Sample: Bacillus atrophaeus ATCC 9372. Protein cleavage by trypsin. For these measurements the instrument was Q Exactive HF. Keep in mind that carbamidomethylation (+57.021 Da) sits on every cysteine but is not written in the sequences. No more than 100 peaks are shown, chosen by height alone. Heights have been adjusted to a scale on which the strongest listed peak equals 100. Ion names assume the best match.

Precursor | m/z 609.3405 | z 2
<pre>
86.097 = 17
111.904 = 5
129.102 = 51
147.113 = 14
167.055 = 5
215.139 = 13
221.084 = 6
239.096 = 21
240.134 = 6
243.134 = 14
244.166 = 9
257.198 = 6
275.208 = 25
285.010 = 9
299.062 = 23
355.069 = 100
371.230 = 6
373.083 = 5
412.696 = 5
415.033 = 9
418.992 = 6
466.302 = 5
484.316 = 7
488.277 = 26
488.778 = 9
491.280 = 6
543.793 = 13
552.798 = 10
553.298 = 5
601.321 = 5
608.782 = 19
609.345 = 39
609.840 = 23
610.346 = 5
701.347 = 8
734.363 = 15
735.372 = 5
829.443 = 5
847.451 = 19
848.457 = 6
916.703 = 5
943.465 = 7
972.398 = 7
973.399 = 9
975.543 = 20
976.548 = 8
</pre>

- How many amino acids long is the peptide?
  It has 10 residues.

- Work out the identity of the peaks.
  147.11 → y1
275.21 → y2
491.28 → y4
734.36 → y6
847.45 → y7
975.54 → y8
488.28 → y8++
552.80 → y9++
243.13 → b2
371.23 → b3
484.32 → b4
943.47 → b8
129.10 → y1-H2O
257.20 → y2-H2O
829.44 → y7-H2O
543.79 → y9-H2O++
466.30 → b4-H2O
215.14 → a2
609.35 → precursor++
86.10 → Imm-L/I
488.78 → y8++ 13C
553.30 → y9++ 13C
735.37 → y6 13C
848.46 → y7 13C
976.55 → y8 13C

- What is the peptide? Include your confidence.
  - IEKLNETDKK [99%]

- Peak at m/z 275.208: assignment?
  m/z 275.208: y2, the last 2 residues (KK), charge 1+.